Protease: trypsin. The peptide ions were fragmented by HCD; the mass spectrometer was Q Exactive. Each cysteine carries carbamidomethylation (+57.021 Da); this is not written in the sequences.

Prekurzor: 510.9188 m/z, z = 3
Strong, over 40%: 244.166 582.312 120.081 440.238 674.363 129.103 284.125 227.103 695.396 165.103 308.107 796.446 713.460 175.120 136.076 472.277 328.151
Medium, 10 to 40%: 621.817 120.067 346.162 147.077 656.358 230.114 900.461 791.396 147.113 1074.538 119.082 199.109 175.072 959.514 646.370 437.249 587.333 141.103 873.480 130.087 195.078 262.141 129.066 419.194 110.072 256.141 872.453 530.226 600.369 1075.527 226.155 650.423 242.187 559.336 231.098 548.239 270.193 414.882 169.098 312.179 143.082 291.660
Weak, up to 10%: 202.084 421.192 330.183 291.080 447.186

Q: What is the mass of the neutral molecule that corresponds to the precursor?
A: The expression (m/z − 1.00728) × 3 evaluates to 1529.735 Da.

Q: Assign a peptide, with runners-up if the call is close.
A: SSNPADYTLAAGAHR
Probability: 0.99

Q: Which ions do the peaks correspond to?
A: {"y6": 582.312, "y4": 440.238, "PAD internal": 284.125, "y7": 695.396, "y8": 796.446, "y1": 175.120, "immonium Y": 136.076, "y12^2": 621.817, "a2": 147.077, "y10": 1074.538, "b2": 175.072, "y9": 959.514, "immonium H": 110.072, "y5^2": 256.141, "PADYT internal": 548.239, "y12^3": 414.882, "y2": 312.179, "y6^2": 291.660, "PADY internal": 447.186}